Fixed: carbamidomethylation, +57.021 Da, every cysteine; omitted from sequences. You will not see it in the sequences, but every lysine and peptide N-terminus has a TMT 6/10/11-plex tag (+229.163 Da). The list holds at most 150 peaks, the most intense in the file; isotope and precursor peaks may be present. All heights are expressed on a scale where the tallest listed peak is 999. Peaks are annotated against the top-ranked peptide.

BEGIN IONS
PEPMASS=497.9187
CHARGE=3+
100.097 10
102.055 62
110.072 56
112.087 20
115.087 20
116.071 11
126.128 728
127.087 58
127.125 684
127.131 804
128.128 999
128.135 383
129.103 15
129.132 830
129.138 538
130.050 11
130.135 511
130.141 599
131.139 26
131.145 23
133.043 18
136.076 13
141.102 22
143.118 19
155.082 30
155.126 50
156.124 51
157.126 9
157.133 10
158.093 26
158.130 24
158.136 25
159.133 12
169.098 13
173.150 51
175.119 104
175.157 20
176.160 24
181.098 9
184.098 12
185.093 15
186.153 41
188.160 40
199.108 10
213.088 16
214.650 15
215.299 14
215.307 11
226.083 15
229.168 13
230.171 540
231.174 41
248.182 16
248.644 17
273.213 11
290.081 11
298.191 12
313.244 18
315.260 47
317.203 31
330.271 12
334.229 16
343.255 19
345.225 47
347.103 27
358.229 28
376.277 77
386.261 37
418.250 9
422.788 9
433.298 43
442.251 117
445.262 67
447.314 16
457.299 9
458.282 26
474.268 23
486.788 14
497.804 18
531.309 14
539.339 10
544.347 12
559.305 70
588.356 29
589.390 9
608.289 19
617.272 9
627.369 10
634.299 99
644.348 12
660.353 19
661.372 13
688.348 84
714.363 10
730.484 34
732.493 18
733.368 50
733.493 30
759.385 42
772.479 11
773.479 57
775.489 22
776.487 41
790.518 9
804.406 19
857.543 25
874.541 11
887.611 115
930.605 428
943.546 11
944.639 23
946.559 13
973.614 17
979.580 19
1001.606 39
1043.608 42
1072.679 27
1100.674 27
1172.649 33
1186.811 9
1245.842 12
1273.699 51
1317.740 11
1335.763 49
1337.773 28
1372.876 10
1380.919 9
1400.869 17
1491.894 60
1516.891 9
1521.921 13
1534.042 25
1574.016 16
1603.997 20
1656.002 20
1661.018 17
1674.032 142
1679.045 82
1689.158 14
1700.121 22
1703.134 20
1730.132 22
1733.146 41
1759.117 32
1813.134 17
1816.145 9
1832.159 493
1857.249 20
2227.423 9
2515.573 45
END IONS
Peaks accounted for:
  102.055 E immonium
  112.087 R-NH3 immonium
  126.128 reporter
  127.125 reporter
  127.131 reporter
  128.128 reporter
  128.135 reporter
  129.132 reporter
  129.138 reporter
  130.135 reporter
  130.141 reporter
  131.139 reporter
  131.145 reporter
  133.043 C(cam) immonium
  158.093 y1-NH3
  175.119 y1
  230.171 tag ion
  231.174 tag ion isotope
  317.203 b1
  345.225 y3
  445.262 b2
  474.268 y4
  531.309 a3
  559.305 b3
  617.272 y5-NH3
  634.299 y5
  660.353 a4
  688.348 b4
  733.368 y6
  759.385 b5
  804.406 y7
Likeliest peptide: SQNEAVCEGLR (90%)
Calculated monoisotopic mass: 1490.7350 Da
Precursor mass error: -0.5 ppm
Matched intensity: 66%
Backbone bonds with an ion: 9 of 10
Source protein: Protein regulator of cytokinesis 1 (PRC1, O43663)
Taxon: Homo sapiens
Measured neutral mass: 1490.734 Da
Order not fixed by the main ion series: G9-L10

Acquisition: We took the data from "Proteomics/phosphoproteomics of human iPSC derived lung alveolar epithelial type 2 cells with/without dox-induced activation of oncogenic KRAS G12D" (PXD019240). Source organism: Homo sapiens. The proteins were cleaved with trypsin. The instrument in this experiment was Q Exactive HF-X. Fragment m/z values are singly charged equivalents where a charge could be assigned, and as recorded otherwise.